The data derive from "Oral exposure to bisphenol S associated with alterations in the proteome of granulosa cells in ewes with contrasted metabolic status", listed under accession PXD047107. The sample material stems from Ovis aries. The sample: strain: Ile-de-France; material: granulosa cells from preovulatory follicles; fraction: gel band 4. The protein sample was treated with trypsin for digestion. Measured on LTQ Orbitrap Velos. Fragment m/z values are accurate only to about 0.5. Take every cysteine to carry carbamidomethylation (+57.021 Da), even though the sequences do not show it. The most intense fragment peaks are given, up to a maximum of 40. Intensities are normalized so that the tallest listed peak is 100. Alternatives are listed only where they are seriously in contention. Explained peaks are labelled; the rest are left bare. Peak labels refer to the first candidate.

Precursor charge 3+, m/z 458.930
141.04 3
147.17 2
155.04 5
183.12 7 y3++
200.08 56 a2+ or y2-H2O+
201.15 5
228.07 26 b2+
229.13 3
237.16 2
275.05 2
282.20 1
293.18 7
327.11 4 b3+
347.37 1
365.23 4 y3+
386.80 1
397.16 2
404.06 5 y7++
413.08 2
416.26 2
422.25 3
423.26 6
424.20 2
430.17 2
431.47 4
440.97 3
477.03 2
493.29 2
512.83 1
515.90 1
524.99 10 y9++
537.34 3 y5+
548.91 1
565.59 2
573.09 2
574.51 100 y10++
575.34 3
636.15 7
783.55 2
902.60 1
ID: NIVEILRGDFAK
Match probability: 99%
Alternatives: n/a
Modified residues: none
Formula: C62H103N17O18
Calculated mass: 1373.7667 Da
Explained intensity: 73%
Backbone bonds with an ion: 5 of 11
Precursor neutral mass: 1373.768 Da
Residues whose order the peaks leave open: N1-I2, E4-I5, L6-R7, G8-D9, F10-K12